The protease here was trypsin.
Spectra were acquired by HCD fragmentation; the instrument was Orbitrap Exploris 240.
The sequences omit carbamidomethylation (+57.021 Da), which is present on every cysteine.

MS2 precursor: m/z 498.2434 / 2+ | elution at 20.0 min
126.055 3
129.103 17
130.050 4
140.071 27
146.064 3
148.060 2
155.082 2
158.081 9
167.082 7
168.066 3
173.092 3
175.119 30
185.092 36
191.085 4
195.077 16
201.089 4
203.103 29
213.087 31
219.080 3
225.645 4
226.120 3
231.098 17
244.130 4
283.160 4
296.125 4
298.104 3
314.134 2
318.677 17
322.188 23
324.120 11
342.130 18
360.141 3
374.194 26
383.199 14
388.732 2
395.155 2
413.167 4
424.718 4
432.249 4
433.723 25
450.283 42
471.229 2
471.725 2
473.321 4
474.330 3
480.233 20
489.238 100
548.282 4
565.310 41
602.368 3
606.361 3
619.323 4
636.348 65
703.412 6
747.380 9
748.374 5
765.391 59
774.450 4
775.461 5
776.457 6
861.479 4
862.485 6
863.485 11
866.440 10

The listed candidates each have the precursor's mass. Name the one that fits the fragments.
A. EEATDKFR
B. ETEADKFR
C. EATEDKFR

ETEADKFR, listed as B.

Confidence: 0.99
Interpreted peaks: 175.119: y1, 322.188: y2, 450.283: y3, 565.310: y4, 283.160: y4²⁺, 636.348: y5, 318.677: y5²⁺, 765.391: y6, 383.199: y6²⁺, 866.440: y7, 433.723: y7²⁺, 231.098: b2, 360.141: b3, 548.282: y4-NH3, 619.323: y5-NH3, 747.380: y6-H2O, 374.194: y6-H2O²⁺, 424.718: y7-H2O²⁺, 213.087: b2-H2O, 342.130: b3-H2O, 413.167: b4-H2O, 203.103: a2, 489.238: p-H2O²⁺, 173.092: internal EA-CO, 201.089: internal EA, 244.130: internal DK